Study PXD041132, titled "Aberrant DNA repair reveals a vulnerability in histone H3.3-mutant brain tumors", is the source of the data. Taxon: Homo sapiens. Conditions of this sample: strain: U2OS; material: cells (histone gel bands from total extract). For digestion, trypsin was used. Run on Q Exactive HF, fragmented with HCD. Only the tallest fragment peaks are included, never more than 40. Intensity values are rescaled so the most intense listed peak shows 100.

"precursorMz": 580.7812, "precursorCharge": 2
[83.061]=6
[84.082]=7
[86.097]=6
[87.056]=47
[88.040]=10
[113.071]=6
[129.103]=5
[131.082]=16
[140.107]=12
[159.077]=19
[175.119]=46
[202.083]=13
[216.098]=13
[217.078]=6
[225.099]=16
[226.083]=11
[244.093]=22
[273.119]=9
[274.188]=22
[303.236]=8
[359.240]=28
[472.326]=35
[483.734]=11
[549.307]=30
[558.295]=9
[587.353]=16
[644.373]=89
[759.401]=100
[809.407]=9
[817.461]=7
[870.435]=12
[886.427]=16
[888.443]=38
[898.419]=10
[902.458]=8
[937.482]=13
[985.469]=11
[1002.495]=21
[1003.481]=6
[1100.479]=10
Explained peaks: 175.119 (y1 +R), 359.240 (y2 +K(+56.03)), 472.326 (y3 +I), 587.353 (y4 +D), 644.373 (y5 +G), 759.401 (y6 +D), 888.443 (y7 +E), 1002.495 (y8 +N), 159.077 (b2 +AS), 273.119 (b3 +N), 870.435 (y7-H2O), 985.469 (y8-NH3), 131.082 (a2), 202.083 (SN internal), 216.098 (NE-CO internal), 226.083 (NE-H2O internal), 244.093 (NE internal), 86.097 (imm L/I), 87.056 (imm N), 88.040 (imm D)
Sequence: ASNEDGDIK(+56.03)R, probability 0.90
Formula: C46H77N15O20; Monoisotopic mass: 1159.5469 Da; Mass error: +0.8 ppm; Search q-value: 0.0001; Protein match: SUMO-activating enzyme subunit 2 (UBA2, Q9UBT2); Protein positions: 228-237; Measured neutral mass: 1159.548 Da; Stretches of unproven order: A1-S2